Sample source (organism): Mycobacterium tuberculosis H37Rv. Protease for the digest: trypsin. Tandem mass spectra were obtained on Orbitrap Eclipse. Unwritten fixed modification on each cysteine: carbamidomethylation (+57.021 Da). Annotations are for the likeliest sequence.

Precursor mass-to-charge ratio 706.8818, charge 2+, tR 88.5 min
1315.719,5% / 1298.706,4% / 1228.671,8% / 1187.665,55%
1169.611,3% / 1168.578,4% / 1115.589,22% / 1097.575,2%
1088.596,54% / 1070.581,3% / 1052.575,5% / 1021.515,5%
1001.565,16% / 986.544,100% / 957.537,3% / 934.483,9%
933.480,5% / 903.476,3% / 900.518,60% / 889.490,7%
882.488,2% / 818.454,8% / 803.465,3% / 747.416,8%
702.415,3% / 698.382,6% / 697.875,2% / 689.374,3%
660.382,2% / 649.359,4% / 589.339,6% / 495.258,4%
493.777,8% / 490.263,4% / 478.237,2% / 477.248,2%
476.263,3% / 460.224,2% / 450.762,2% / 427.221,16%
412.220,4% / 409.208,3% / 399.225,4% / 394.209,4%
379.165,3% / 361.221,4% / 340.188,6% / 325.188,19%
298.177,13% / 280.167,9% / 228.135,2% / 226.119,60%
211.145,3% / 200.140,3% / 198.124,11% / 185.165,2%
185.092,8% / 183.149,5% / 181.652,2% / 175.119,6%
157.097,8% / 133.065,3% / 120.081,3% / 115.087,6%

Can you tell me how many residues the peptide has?
Peptide length = 14 residues.

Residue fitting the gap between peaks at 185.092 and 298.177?
The two peaks differ by 113.085; this matches leucine or isoleucine (L/I), residue mass 113.084.

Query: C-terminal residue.
Arginine, i.e. R.

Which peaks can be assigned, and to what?
y1 +R = 175.119 | y4 +FGP = 476.263 | y6 +AI = 660.382 | y7 +S = 747.416 | y8 +A = 818.454 | y9 +A = 889.490 | y10 +P = 986.544 | y10^2 = 493.777 | y11 +E = 1115.589 | y12 +I = 1228.671 | b2 +SP = 185.092 | b3 +I = 298.177 | b4 +E = 427.221 | y11-H2O = 1097.575 | b3-H2O = 280.167 | b4-H2O = 409.208 | a2 = 157.097 | a4 = 399.225 | p-H2O^2 = 697.875 | internal PIE = 340.188 | immonium F = 120.081

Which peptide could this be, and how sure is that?
  SPIEPAASAIFGPR	high

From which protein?
Ribosomal RNA small subunit methyltransferase G (rsmG, P9WGW9), residues 2 to 15.

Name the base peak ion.
That's y10 at m/z 986.544, in other words the last 10 residues (PAASAIFGPR), charge 1+.